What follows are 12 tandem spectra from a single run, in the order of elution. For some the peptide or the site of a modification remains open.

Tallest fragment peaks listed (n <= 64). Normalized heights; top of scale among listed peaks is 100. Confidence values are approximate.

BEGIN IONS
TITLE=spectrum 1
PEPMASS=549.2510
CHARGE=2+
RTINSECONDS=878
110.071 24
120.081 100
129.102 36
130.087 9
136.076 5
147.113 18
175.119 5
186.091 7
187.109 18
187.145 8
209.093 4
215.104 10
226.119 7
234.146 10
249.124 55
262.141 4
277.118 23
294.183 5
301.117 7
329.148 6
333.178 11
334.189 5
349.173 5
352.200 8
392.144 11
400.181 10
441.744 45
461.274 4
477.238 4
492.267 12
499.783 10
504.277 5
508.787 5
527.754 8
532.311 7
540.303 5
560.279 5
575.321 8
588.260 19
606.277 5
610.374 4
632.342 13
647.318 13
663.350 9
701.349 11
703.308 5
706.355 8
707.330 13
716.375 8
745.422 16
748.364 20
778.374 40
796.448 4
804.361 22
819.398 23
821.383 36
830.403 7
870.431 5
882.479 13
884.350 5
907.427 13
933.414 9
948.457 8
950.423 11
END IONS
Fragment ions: immonium F (120.081), y1-H2O (129.102), y1-NH3 (130.087), y1 (147.113), a2 (249.124), y2 (262.141), b2 (277.118), y3 (333.178), b3 (392.144), y4 (504.277), y5 (575.321), y6 (706.355), y7-NH3 (804.361), y7 (821.383), y8 (950.423)
Match: FEDMAK(+43.01)ADK
Chance of being right: 0.90

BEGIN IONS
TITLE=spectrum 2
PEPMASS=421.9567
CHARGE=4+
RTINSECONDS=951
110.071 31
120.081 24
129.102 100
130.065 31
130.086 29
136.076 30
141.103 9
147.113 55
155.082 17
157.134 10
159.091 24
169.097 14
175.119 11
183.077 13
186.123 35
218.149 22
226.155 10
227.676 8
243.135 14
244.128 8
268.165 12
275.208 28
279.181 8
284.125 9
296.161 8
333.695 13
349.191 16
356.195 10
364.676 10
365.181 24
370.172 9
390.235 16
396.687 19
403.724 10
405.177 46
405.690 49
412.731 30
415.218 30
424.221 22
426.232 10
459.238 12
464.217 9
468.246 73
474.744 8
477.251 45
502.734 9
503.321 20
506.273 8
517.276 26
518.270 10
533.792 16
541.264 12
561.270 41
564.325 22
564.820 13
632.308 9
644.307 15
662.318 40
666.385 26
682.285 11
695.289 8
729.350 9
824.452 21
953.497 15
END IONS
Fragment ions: none
Match: no peptide assigned

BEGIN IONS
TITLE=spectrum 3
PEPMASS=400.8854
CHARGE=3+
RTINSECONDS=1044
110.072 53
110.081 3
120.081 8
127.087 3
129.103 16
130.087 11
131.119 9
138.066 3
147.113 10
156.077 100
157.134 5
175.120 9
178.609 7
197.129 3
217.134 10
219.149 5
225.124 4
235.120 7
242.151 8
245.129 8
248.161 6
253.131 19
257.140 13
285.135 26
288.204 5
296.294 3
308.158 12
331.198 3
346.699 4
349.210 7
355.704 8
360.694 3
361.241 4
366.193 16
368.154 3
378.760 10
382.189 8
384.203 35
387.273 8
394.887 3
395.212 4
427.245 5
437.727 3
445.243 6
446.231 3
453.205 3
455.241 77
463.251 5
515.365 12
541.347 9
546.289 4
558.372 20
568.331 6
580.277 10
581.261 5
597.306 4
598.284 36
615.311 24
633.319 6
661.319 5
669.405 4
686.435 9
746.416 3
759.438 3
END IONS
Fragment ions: immonium H (110.072), immonium F (120.081), y1-H2O (129.103), y1-NH3 (130.087), y1 (147.113), y2 (248.161), a2 (257.140), b2 (285.135), y6-H2O++ (308.158), y3-H2O (331.198), y3 (349.210), b7-H2O++ (360.694), b3-H2O (366.193), b3 (384.203), p-H2O+++ (394.887), p-NH3+++ (395.212), a4 (427.245), y4-H2O (445.243), y4-NH3 (446.231), b4 (455.241), y4 (463.251), y5 (546.289), b5 (568.331), y6-H2O (615.311), y6 (633.319), y7 (746.416)
Match: HFVALST(-18.01)NTTK
Chance of being right: 0.70
Alternative assignments: HFVALS(-18.01)TNTTK (prob. 0.20)
The site of the modification is ambiguous.

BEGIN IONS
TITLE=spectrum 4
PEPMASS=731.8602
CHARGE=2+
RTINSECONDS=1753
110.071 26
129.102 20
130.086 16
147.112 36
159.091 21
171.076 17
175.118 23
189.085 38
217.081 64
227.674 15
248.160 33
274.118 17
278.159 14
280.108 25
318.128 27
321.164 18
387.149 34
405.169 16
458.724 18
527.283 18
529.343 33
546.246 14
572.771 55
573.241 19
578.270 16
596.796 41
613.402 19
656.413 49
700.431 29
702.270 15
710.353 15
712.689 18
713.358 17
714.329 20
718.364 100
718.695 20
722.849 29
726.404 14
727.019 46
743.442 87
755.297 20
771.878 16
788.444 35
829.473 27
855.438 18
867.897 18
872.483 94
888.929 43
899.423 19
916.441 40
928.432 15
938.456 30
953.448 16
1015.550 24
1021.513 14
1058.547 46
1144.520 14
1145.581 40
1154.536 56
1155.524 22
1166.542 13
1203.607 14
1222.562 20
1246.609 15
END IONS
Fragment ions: y1-H2O (129.102), y1-NH3 (130.086), y1 (147.112), immonium W (159.091), a2 (189.085), b2 (217.081), b3 (318.128), b4-H2O (387.149), b4 (405.169), b5-H2O (573.241), y5 (656.413), b6-H2O (702.270), p-H2O++ (722.849), y6-NH3 (726.404), y6 (743.442), y7-NH3 (855.438), y7 (872.483), y8 (1058.547), y9 (1145.581)
Match: SETSWESPK(+43.01)QIK
Chance of being right: 0.90

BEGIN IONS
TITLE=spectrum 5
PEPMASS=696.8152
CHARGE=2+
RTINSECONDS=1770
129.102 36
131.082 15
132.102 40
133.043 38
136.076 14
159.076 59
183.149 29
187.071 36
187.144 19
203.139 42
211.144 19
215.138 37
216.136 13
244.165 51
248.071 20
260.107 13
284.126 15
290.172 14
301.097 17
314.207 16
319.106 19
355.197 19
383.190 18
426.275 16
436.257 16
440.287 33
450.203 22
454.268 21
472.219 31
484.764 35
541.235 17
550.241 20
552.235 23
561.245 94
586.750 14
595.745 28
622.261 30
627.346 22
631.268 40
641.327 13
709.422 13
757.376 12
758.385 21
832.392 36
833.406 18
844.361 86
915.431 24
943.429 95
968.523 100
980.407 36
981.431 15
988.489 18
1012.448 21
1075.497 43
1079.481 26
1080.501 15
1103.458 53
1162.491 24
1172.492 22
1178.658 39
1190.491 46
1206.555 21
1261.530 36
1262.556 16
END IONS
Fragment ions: y1 (132.102), immonium C(cam) (133.043), a2 (159.076), b2 (187.071), y2 (203.139), C(+57.02)S internal (248.071), VC(+57.02) internal (260.107), PGE internal (284.126), y3 (290.172), C(+57.02)SA-H2O internal (301.097), C(+57.02)SA internal (319.106), PGEV internal (383.190), y4 (450.203), b9++ (472.219), b10++ (552.235), b5 (561.245), b11-H2O++ (586.750), b11++ (595.745), b12-H2O++ (622.261), b12++ (631.268), y8 (832.392), b8 (844.361), a9 (915.431), b9 (943.429), y9 (988.489), b10 (1103.458), a11 (1162.491), b11-H2O (1172.492), b11 (1190.491), y11 (1206.555), b12 (1261.530)
Match: GEMSRPGEVC(+57.02)SAL
Chance of being right: 0.99

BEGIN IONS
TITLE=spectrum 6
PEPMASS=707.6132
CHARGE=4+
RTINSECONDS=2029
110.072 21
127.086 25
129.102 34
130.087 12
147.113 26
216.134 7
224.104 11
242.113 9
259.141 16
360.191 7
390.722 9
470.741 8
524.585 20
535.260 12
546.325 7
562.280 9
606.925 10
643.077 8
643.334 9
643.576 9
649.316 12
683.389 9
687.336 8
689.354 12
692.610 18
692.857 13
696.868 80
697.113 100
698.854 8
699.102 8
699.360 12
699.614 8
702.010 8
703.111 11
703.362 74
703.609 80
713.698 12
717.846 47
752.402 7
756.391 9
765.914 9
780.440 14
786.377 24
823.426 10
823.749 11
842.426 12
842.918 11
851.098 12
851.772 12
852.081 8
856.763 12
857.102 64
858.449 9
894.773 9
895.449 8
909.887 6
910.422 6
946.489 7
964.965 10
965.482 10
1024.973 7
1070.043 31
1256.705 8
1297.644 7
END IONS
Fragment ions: immonium H (110.072), y1-H2O (129.102), y1-NH3 (130.087), y1 (147.113), b2-NH3 (242.113), b2 (259.141), b3 (360.191), y7++ (390.722), y8++ (470.741), y13+++ (524.585), y9++ (535.260), y5 (546.325), y14+++ (562.280), y11++ (649.316), y6 (683.389), b6 (689.354), p-H2O++++ (703.111), p-NH3++++ (703.362), p-NH3++++ isotope (703.609), y18+++ (713.698), y12++ (717.846), y19+++ (756.391), b13++ (765.914), y7 (780.440), y13++ (786.377), y21+++ (823.426), y14++ (842.918), b22+++ (856.763), y22+++ (857.102), y16++ (964.965), y18++ (1070.043), b11 (1256.705), y11 (1297.644)
Match: SK(+43.01)TSNKPLMIIHHLDEC(+57.02)PHSQALK
Chance of being right: 0.80
Alternative assignments: (+43.01)-SKTSNKPLMIIHHLDEC(+57.02)PHSQALK (prob. 0.05); another sequence or form (prob. 0.15)
The site of the modification is ambiguous.

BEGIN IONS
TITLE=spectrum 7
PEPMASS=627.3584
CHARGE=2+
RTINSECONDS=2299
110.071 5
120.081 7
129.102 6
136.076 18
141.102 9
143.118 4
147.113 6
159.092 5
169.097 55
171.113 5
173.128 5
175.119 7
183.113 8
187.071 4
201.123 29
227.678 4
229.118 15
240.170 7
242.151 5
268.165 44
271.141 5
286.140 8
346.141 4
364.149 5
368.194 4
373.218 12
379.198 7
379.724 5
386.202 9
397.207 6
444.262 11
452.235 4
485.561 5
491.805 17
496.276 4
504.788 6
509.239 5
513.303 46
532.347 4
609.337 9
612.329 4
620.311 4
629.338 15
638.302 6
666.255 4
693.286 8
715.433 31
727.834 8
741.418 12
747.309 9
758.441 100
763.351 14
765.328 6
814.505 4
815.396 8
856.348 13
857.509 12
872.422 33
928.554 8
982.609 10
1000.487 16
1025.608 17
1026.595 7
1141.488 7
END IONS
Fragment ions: y1-H2O (129.102), y1 (147.113), a2 (201.123), b2 (229.118), VPA internal (268.165), b4-H2O (379.198), y6++ (379.724), b4 (397.207), b5 (496.276), y9-NH3++ (504.788), y9++ (513.303), y4 (532.347), y6-NH3 (741.418), y6 (758.441), y7 (857.509), y8 (928.554), y9 (1025.608)
Match: EVPAVPETLK(+43.01)K
Chance of being right: 0.85
Alternative assignments: another sequence or form (prob. 0.15)

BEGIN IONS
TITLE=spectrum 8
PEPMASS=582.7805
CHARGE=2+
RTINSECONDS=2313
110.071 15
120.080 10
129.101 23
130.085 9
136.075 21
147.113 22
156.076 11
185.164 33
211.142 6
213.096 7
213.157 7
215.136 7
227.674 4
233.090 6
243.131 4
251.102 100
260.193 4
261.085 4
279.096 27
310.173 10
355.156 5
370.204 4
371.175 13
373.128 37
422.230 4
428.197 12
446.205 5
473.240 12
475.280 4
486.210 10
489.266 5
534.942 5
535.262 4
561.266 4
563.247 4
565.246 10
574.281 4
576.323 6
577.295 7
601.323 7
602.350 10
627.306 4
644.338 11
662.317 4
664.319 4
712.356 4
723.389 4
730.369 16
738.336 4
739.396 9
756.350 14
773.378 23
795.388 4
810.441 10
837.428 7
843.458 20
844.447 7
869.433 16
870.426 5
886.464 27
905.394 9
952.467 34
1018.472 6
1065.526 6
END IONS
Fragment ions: y1-H2O (129.101), y1-NH3 (130.085), immonium Y (136.075), y1 (147.113), LE-CO internal (215.136), LE internal (243.131), a2 (251.102), b2-H2O (261.085), b2 (279.096), y2 (310.173), b6++ (428.197), y3 (473.240), YLEK(+43.01) internal (577.295), y4-NH3 (627.306), y4 (644.338), y5-NH3 (756.350), y5 (773.378), y6-NH3 (869.433), y6 (886.464)
Match: DYLEK(+43.01)YYK
Chance of being right: 0.90

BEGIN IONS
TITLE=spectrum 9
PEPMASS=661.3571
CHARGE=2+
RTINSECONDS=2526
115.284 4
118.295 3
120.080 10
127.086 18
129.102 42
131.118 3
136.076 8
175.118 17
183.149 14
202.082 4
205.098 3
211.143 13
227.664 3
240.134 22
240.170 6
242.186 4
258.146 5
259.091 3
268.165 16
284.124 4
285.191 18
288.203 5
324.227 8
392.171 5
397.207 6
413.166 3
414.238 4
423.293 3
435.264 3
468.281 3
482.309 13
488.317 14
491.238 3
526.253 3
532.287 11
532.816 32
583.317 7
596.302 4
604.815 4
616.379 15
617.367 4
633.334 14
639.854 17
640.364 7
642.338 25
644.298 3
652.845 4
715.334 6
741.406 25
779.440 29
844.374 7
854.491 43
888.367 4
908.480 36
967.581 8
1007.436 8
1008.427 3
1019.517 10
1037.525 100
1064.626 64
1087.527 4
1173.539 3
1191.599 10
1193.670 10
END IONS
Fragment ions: immonium Y (136.076), y1 (175.118), b2-NH3 (268.165), b2 (285.191), y2 (288.203), b3-NH3 (397.207), b3 (414.238), y4 (488.317), b4-NH3 (526.253), y9-NH3++ (596.302), y9++ (604.815), y5 (616.379), p-NH3++ (652.845), y6 (779.440), y7 (908.480), y8-H2O (1019.517), y8 (1037.525), y9-NH3 (1191.599)
Match: LK(+43.01)EEYQSLIR
Chance of being right: 0.90

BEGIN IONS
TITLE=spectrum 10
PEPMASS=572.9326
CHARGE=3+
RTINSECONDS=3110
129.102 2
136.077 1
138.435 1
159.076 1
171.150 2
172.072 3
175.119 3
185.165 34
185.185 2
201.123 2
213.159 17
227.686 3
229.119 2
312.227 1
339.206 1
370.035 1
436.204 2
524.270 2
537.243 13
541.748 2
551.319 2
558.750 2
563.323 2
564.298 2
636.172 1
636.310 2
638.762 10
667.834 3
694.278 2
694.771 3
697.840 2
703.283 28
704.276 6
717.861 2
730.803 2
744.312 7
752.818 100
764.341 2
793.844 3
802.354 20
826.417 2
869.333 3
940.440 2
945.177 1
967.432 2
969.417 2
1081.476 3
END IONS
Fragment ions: none
Match: unknown

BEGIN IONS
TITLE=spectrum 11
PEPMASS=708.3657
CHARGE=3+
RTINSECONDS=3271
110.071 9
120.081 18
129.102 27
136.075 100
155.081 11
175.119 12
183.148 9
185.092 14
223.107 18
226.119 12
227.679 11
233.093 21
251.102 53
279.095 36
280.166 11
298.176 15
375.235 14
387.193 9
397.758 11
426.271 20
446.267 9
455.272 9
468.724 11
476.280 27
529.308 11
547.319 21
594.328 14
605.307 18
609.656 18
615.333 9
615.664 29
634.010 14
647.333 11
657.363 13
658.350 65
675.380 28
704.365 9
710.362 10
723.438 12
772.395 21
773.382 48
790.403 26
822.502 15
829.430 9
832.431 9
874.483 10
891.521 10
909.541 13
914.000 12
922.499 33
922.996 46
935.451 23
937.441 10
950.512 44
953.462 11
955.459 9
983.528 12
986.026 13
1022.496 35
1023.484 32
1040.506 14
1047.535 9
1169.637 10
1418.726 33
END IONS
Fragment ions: none
Match: no reliable match

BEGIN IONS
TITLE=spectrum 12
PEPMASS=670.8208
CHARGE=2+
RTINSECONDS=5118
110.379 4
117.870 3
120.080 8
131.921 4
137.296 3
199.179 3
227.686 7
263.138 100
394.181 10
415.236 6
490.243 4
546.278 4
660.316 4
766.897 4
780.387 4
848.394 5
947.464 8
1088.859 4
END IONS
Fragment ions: immonium F (120.080), y2 (263.138), y3 (394.181), PAFV internal (415.236), PAFVM internal (546.278), b8 (848.394), b9 (947.464)
Match: LSSMNPAFVMPF
Chance of being right: 0.75
Alternative assignments: another sequence or form (prob. 0.25)

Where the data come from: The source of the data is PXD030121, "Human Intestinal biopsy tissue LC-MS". Sample from Homo sapiens. Biopsy ground in liquid nitrogen, TCA/acetone precipitation, urea solubilisation, reduction/alkylation, trypsin digestion; EASY-nLC 1200 nanoflow LC, Orbitrap Exploris 480, label-free. Experimental condition: material: colon biopsy tissue; clinical group: severe ulcerative colitis; treatment: none (no infliximab history). Enzyme used for proteolysis: trypsin. Acquisition details: instrument Orbitrap Exploris 480, fragmentation HCD.